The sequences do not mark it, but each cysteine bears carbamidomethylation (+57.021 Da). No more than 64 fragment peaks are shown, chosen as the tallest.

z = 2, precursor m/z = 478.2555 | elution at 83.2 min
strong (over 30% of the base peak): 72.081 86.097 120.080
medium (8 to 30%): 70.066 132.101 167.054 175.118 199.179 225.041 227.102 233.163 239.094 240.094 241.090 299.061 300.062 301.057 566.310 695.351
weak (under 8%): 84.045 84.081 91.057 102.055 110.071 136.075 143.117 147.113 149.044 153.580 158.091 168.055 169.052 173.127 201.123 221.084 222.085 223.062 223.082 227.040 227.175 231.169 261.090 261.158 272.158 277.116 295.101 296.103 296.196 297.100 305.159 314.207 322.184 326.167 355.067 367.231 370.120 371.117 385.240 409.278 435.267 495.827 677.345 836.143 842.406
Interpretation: LFEMLFR
Conf.: secure
Alternatives: none found
Elemental formula: C46H70N10O10S | Monoisotopic mass: 954.4997 Da | Precursor error: -3.4 ppm | Intensity explained: 41% | Bonds covered: 6 of 6 | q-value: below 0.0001 | Residues whose order the peaks leave open: none
Matched peaks:
m/z 175.118: y1
m/z 322.184: y2
m/z 435.267: y3
m/z 566.310: y4
m/z 695.351: y5
m/z 842.406: y6
m/z 261.158: b2
m/z 158.091: y1-NH3
m/z 305.159: y2-NH3
m/z 677.345: y5-H2O
m/z 233.163: a2
m/z 84.045: Imm-E-H2O
m/z 86.097: Imm-L/I
m/z 102.055: Imm-E
m/z 120.080: Imm-F

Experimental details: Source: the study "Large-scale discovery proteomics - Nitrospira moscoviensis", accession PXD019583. The origin of the sample is Nitrospira moscoviensis. The sample: run type: fraction series; strain: M-1; genome: NZ_CP011801.1; material: cells; medium: NOB mineral salts medium with nitrite; setting: membrane bioreactor, steady state; extract: soluble protein fraction, high pH reversed-phase fractionated; fraction: high pH fraction 8. The sample was digested using trypsin. Acquired on Q Exactive.